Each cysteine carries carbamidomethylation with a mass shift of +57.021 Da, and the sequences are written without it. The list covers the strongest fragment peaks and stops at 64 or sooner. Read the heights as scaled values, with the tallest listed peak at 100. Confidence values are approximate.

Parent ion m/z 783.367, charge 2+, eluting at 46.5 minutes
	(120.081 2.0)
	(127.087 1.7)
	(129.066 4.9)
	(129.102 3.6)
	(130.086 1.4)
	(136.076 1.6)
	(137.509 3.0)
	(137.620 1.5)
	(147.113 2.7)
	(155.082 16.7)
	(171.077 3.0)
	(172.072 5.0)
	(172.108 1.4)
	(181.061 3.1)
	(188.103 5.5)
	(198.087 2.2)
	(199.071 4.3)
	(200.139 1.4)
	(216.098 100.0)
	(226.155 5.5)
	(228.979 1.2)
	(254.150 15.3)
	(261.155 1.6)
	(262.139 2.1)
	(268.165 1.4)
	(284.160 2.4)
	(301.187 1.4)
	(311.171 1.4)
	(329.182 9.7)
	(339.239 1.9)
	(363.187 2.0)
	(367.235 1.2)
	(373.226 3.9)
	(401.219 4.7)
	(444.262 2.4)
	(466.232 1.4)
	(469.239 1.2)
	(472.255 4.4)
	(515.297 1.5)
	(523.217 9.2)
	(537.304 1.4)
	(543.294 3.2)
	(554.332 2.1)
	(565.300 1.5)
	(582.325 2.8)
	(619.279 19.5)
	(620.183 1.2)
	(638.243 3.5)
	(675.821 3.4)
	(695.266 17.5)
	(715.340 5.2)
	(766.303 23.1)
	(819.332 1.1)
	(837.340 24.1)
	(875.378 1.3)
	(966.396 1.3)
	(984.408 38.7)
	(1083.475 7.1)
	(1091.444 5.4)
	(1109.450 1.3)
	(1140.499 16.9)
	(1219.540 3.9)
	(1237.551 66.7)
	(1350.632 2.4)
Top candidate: TNLPGVFAAGDCTN[Deamidated]K 98%
Monoisotopic mass: 1564.7192 Da
Explained intensity: 88%
Bond coverage: 13 of 14
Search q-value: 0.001
Peaks accounted for: {"120.081": "F immonium", "127.087": "int PG-CO", "129.066": "int AG", "129.102": "y1-H2O", "130.086": "y1-NH3", "147.113": "y1", "155.082": "int PG", "188.103": "a2", "198.087": "b2-H2O", "199.071": "b2-NH3", "216.098": "b2", "254.150": "int PGV", "262.139": "y2", "268.165": "int LPG", "301.187": "a3", "311.171": "b3-H2O", "329.182": "b3", "363.187": "y3", "367.235": "int LPGV", "401.219": "int PGVF", "466.232": "b5-NH3", "472.255": "int PGVFA", "523.217": "y4", "543.294": "int PGVFAA", "554.332": "a6", "565.300": "b6-NH3", "582.325": "b6", "619.279": "y12^2+", "638.243": "y5", "675.821": "y13^2+", "695.266": "y6", "766.303": "y7", "819.332": "y8-H2O", "837.340": "y8", "966.396": "y9-H2O", "984.408": "y9", "1083.475": "y10", "1140.499": "y11", "1219.540": "y12-H2O", "1237.551": "y12", "1350.632": "y13"}

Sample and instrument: Conditions of this sample: organism: Metallosphaera javensis and Candidatus Micrarchaeota ARM-1; material: whole cells; treatment: co-culture with symbiont ARM-1. Protein cleavage by trypsin. Fragment spectra were generated by HCD and measured on Orbitrap Exploris 480.